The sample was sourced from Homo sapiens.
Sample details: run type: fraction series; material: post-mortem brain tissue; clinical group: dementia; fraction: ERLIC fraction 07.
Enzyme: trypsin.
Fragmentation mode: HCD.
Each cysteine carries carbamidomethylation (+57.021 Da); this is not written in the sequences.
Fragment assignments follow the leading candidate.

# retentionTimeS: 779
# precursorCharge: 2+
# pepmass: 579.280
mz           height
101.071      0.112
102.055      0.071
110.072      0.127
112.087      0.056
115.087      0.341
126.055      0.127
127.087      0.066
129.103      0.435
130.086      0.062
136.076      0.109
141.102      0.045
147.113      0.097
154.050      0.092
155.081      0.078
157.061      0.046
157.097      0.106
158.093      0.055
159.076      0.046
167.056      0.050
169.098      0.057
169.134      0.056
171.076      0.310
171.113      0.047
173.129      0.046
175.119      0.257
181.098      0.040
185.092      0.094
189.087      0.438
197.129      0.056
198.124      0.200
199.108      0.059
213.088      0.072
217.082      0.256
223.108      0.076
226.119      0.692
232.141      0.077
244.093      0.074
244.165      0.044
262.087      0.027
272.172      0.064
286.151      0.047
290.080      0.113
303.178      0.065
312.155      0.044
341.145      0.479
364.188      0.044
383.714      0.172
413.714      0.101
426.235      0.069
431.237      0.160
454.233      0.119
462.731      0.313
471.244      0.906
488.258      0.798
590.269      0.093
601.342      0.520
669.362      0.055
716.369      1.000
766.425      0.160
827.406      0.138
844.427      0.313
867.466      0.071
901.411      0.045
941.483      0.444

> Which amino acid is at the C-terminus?
Residue: arginine (R).

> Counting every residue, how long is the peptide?
12 residues in total.

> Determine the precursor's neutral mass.
Take the m/z, subtract 1.00728, multiply what remains by 2, and you get 1156.545 Da.

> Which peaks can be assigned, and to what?
y1	175.119
y2	232.141
y3	303.178
y5	431.237
y6	488.258
y7	601.342
y8	716.369
y9	844.427
y10	941.483
y10²⁺	471.244
b2	217.082
y1-NH3	158.093
y3-NH3	286.151
y9-NH3	827.406
y10-NH3²⁺	462.731
a2	189.087
int LG	171.113
int PQ-CO	198.124
int PQ	226.119
int QN[+0.9840]	244.093
int PQN[+0.9840]	341.145
int PQN[+0.9840]L	454.233
imm. Q	101.071
imm. E	102.055
imm. R-NH3	112.087

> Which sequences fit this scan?
SEPQN[+0.9840]LGGAAGR
Match probability: 99%

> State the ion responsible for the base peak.
The peak at m/z 716.369 belongs to y8, i.e. the last 8 residues (NLGGAAGR), charge 1+.

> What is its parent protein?
Ras-related protein Rab-5B (RAB5B, P61020), residues 184 to 195.